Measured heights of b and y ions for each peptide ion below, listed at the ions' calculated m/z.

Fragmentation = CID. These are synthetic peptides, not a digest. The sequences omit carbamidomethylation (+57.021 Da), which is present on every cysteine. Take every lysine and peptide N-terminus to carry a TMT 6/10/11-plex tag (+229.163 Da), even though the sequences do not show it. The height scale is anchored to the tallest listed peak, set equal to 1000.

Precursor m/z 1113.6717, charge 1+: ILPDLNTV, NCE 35
343.254 170 = b1+; 456.338 610 = b2+;
553.391 50 = b3+; 658.341 240 = y6+;
668.418 1000 = b4+; 771.425 360 = y7+;
781.502 320 = b5+; 895.545 460 = b6+;
996.593 460 = b7+

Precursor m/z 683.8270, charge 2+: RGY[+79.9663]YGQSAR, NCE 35
231.127 50 = y4++; 246.156 130 = y2+;
259.638 20 = y5++; 333.188 190 = y3+;
341.169 850 = y6++; 386.271 360 = b1+;
425.197 30 = b4++; 443.293 180 = b2+;
453.707 80 = b5++; 461.247 170 = y4+;
491.195 120 = y8++; 517.737 50 = b6++;
518.268 290 = y5+; 561.253 230 = b7++;
596.771 580 = b8++; 686.322 20 = b3+;
849.386 90 = b4+; 906.407 190 = b5+;
924.361 120 = y7+; 981.383 1000 = y8+;
1034.466 230 = b6+; 1121.498 90 = b7+;
1192.535 340 = b8+

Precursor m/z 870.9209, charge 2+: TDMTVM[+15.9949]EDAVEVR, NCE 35
274.187 210 = y2+; 331.218 30 = b1+;
403.230 30 = y3+; 409.206 10 = y7++;
446.245 540 = b2+; 502.298 30 = y4+;
532.258 10 = y9++; 573.336 1000 = y5+;
577.285 110 = b3+; 678.333 110 = b4+;
688.362 240 = y6+; 777.401 200 = b5+;
817.405 250 = y7+; 924.437 60 = b6+;
964.440 100 = y8+; 1053.479 90 = b7+;
1063.509 40 = y9+; 1164.557 70 = y10+;
1168.506 530 = b8+; 1239.543 60 = b9+;
1295.597 360 = y11+; 1338.612 110 = b10+;
1410.624 50 = y12+; 1467.654 240 = b11+;
1566.723 90 = b12+